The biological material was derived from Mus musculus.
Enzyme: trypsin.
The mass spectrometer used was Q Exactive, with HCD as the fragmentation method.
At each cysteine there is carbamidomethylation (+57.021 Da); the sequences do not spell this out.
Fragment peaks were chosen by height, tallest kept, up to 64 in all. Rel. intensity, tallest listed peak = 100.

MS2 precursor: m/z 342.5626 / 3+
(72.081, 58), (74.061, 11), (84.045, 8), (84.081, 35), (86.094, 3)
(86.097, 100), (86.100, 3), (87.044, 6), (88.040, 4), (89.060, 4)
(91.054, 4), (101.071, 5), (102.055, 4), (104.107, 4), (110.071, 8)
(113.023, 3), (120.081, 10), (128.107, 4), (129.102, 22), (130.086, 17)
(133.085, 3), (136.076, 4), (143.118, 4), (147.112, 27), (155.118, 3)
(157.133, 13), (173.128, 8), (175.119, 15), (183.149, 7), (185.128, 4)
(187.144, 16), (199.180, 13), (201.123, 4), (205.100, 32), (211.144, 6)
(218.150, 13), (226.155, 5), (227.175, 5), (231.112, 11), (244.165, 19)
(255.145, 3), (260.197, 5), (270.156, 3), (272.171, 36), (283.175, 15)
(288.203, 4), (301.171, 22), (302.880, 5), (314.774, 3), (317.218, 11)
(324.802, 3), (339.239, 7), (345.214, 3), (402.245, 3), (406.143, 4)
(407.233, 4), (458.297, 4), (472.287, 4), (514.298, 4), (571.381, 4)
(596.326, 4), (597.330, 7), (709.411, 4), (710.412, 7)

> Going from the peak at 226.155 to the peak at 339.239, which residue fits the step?
The gap comes to 113.084. The residue that fits is leucine or isoleucine (L/I), residue mass 113.084.

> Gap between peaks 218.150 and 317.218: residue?
Here the gap is 99.068, a match for valine (V) with its residue mass of 99.068.

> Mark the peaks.
86.097 L/I immonium, 72.081 V immonium, 84.081 K-NH3 immonium, 147.112 y1, 129.102 y1-H2O, 130.086 y1-NH3, 218.150 y2, 317.218 y3, 74.061 y1++, 339.239 b3, 226.155 b2, 201.123 y2-NH3

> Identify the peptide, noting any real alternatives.
KPLIGTVVAK
Probability correct: 0.98

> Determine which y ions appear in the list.
y1, y2 and y3.